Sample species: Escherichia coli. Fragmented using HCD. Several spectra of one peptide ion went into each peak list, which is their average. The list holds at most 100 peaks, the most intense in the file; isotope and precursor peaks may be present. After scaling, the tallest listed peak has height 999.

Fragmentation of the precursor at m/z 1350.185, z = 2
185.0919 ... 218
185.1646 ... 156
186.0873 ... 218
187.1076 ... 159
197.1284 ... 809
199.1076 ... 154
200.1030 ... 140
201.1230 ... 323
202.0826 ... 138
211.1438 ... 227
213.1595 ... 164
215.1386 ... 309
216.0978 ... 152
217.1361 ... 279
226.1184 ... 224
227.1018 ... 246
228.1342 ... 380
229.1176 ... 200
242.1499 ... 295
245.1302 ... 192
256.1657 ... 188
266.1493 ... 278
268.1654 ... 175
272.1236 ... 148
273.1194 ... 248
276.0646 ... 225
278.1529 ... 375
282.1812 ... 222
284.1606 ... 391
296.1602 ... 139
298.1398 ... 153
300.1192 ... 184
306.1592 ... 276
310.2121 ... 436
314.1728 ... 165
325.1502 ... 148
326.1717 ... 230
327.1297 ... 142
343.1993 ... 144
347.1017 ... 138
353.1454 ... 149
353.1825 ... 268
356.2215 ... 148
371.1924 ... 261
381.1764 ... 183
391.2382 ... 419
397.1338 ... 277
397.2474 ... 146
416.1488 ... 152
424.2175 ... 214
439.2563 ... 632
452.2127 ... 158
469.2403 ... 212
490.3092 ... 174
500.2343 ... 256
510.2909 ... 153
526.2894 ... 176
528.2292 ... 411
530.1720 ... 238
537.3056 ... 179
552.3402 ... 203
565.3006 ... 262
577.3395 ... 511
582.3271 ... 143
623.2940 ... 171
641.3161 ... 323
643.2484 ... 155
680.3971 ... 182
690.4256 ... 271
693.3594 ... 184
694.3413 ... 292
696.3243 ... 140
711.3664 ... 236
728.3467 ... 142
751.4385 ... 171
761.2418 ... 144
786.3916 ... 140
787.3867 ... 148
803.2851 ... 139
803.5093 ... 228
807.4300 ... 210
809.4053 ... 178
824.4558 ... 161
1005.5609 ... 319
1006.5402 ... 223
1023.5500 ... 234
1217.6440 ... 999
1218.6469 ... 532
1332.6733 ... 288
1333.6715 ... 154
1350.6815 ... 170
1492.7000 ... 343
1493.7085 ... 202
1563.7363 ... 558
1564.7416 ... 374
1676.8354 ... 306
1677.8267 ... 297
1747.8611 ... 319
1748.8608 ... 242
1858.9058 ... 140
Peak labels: y2 +MK = 278.1529 | y3 +L = 391.2382 | y4 +V = 490.3092 | y5 +S = 577.3395 | y6 +L = 690.4256 | y7 +I = 803.5093 | y9 +SD = 1005.5609 | y11 +PD = 1217.6440 | y12 +D = 1332.6733 | y13 +C(cam) = 1492.7000 | y14 +A = 1563.7363 | y15 +L = 1676.8354 | y16 +A = 1747.8611 | b2 +AN = 186.0873 | b3 +S = 273.1194 | b5 +PV = 469.2403 | b6 +L = 582.3271 | b7 +E = 711.3664 | b8 +L = 824.4558 | b10 +QA = 1023.5500 | y17-NH3 = 1858.9058 | b4-NH3 = 353.1454 | b5-NH3 = 452.2127 | b6-NH3 = 565.3006 | b7-H2O = 693.3594 | b7-NH3 = 694.3413 | b8-NH3 = 807.4300 | internal ALA = 256.1657 | internal SPV-H2O = 266.1493 | internal SPV = 284.1606 | internal PDS = 300.1192 | internal PVL = 310.2121 | internal AC(cam)D = 347.1017 | internal ELQ-H2O = 353.1825 | internal LEL = 356.2215 | internal ELQ = 371.1924 | internal SPVL = 397.2474 | internal PVLE = 439.2563 | internal PDSDI = 528.2292 | internal PVLEL = 552.3402 | internal PDSDIL = 641.3161 | internal PVLELQ = 680.3971 | y11 13C = 1218.6469 | y12 13C = 1333.6715 | y13 13C = 1493.7085 | y14 13C = 1564.7416 | y15 13C = 1677.8267 | y16 13C = 1748.8608
Leading candidate: ANSPVLELQALAC(cam)DPDSDILSVLMK (prob. 99%)
Explained intensity: 57%